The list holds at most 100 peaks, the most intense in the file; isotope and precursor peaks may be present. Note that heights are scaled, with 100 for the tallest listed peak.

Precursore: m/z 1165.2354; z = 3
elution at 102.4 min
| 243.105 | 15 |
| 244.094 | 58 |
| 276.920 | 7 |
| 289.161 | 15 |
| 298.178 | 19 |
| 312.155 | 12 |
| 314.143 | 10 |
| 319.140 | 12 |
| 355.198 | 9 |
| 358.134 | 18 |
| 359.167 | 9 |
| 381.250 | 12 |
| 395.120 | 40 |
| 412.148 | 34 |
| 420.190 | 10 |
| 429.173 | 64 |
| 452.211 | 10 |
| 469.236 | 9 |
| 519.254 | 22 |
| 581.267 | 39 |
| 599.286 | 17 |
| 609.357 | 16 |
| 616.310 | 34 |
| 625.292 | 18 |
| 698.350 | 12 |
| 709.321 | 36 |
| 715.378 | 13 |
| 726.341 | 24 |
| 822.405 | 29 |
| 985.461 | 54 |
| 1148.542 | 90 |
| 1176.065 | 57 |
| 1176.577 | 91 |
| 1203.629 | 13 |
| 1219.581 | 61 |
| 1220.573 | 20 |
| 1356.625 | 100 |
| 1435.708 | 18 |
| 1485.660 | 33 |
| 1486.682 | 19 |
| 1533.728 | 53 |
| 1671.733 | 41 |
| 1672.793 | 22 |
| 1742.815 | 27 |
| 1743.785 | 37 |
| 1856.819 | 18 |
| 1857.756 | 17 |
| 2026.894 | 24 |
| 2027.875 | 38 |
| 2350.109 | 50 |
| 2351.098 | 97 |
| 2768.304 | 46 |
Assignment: ANQDPVTGNFVPLLGIDAWEHAYYLQYENR (prob. 99%)
Molecular formula: C160H229N41O48
Calculated mass: 3492.6739 Da
Mass error: +3.0 ppm
Bond coverage: 17 of 29
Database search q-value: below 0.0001
Measured neutral mass: 3492.684 Da
Interpreted peaks:
* 289.16 = y2
* 581.27 = y4
* 709.32 = y5
* 822.41 = y6
* 985.46 = y7
* 1148.54 = y8
* 1219.58 = y9
* 1356.63 = y10
* 1485.66 = y11
* 1671.73 = y12
* 1742.82 = y13
* 2027.88 = y16
* 2351.10 = y19
* 1176.07 = y19^2
* 2768.30 = y23
* 314.14 = b3
* 429.17 = b4
* 625.29 = b6
* 726.34 = b7
* 412.15 = b4-NH3
* 244.09 = internal QD
* 312.16 = internal DPV
* 319.14 = internal GNF
* 355.20 = internal PVTG
* 358.13 = internal NQD
* 381.25 = internal PLLG
* 469.24 = internal PVTGN
* 609.36 = internal PLLGID

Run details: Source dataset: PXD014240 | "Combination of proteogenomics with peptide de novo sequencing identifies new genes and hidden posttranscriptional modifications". Sample: Sordaria macrospora. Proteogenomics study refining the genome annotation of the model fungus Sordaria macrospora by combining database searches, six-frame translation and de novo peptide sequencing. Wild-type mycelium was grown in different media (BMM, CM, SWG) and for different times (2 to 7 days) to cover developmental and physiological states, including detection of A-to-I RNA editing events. Sample details: strain: R19027 (wild type); genotype: wild type; genome: PRJNA391581; material: mycelium; time: 7 days; medium: BMM liquid medium; method: trypsin digestion, pH 8. The protease used was trypsin.